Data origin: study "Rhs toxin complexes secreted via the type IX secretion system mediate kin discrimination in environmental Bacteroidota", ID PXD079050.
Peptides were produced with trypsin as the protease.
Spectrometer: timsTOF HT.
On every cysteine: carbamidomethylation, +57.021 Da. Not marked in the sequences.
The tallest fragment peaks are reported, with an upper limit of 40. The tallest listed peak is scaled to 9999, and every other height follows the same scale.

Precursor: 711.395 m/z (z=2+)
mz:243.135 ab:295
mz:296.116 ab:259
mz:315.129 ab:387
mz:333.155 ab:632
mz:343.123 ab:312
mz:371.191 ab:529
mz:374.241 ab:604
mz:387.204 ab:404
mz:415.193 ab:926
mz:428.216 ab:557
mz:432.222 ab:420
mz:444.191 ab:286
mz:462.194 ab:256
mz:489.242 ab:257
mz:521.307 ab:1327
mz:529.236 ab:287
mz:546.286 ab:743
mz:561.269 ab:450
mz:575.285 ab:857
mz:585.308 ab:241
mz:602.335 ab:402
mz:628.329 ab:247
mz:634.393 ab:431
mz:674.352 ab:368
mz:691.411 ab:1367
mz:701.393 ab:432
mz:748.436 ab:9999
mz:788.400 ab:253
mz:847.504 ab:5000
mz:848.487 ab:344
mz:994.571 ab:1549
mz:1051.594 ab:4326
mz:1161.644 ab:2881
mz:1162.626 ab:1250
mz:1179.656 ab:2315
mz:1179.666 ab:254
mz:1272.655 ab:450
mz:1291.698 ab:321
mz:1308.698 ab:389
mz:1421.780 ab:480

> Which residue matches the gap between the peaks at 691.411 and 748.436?
Subtraction gives 57.025, which matches the residue mass of glycine (G) (57.021).

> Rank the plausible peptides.
- IEQGFVGGLFNIK [99%]

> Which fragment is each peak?
243.14 -> b2; 315.13 -> int EQG; 333.16 -> int QGF; 371.19 -> b3; 374.24 -> y3; 428.22 -> b4; 432.22 -> int QGFV; 521.31 -> y4; 575.29 -> b5; 634.39 -> y5; 674.35 -> b6; 691.41 -> y6; 748.44 -> y7; 788.40 -> b8; 847.50 -> y8; 994.57 -> y9; 1051.59 -> y10; 1162.63 -> y11-NH3; 1179.66 -> y11; 1308.70 -> y12; 1421.78 -> p